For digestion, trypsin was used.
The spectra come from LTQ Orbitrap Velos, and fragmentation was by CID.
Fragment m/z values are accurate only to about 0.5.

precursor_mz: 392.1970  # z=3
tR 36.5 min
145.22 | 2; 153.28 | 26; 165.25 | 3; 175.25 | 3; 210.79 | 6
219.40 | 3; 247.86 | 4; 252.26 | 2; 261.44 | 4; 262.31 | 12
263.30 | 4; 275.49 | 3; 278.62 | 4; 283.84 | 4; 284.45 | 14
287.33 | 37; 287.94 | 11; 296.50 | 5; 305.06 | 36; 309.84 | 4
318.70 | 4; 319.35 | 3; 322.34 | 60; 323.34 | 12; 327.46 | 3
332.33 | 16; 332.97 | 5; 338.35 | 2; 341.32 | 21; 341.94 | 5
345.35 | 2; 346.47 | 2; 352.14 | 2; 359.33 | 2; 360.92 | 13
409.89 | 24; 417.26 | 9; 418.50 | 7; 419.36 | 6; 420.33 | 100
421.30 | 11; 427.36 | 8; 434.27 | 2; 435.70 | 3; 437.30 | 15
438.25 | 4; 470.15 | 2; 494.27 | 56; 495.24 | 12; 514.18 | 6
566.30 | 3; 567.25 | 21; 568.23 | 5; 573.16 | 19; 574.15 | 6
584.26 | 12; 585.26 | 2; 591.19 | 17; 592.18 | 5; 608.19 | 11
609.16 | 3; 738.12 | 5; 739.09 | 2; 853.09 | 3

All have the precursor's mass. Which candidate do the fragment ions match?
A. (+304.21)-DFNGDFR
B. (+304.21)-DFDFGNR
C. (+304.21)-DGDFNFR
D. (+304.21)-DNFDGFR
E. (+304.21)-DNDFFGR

The answer is A. Counting the matched b and y ions gives 12 for A, 7 for B, 6 for C, 6 for D and 3 for E.

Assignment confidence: 99%
Peak labels:
m/z 175.25: y1
m/z 247.86: y4++
m/z 284.45: b2++
m/z 305.06: y5++
m/z 322.34: y2
m/z 341.32: b3++
m/z 360.92: b4-H2O++
m/z 420.33: b1
m/z 421.30: b1 iso1
m/z 427.36: b5++
m/z 437.30: y3
m/z 438.25: y3 iso1
m/z 494.27: y4
m/z 495.24: y4 iso1
m/z 567.25: b2
m/z 568.23: b2 iso1
m/z 608.19: y5
m/z 609.16: y5 iso1